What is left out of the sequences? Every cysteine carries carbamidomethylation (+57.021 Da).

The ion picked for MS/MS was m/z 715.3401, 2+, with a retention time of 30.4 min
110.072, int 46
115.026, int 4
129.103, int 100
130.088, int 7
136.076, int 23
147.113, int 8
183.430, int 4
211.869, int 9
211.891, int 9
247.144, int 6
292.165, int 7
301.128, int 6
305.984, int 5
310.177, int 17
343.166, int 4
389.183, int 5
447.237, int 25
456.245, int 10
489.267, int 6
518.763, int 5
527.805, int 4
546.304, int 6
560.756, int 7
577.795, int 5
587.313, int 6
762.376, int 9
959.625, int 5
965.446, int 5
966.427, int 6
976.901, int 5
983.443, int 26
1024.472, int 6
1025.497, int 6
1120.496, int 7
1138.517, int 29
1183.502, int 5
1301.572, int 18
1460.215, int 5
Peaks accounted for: 147.113: y1 +K | 310.177: y2 +Y | 447.237: y3 +H | 546.304: y4 +V | 762.376: y6 +SE | 1024.472: y8 +FD | 1138.517: y9 +N | 1301.572: y10 +Y | 292.165: b2 +KY | 983.443: b8 | 1120.496: b9 +H | 560.756: b9²⁺ | 129.103: y1-H2O | 130.088: y1-NH3 | 389.183: b3-NH3 | 965.446: b8-H2O | 966.427: b8-NH3 | 301.128: internal HY | 110.072: immonium H | 136.076: immonium Y
Call: KYNFDSEVHYK
Est. probability: 99%
Chemical formula: C66H92N16O20 | Calculated mass: 1428.6674 Da | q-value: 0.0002 | Species: Clostridioides difficile | Measured neutral mass: 1428.666 Da

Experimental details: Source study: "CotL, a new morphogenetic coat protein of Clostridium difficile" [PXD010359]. The origin of the sample is Clostridioides difficile 630. Experimental condition: strain: 630; material: spores; extract: total spore proteins, urea 8 M. Enzyme used for proteolysis: trypsin. The mass spectrometer used was Q Exactive HF, with HCD as the fragmentation method.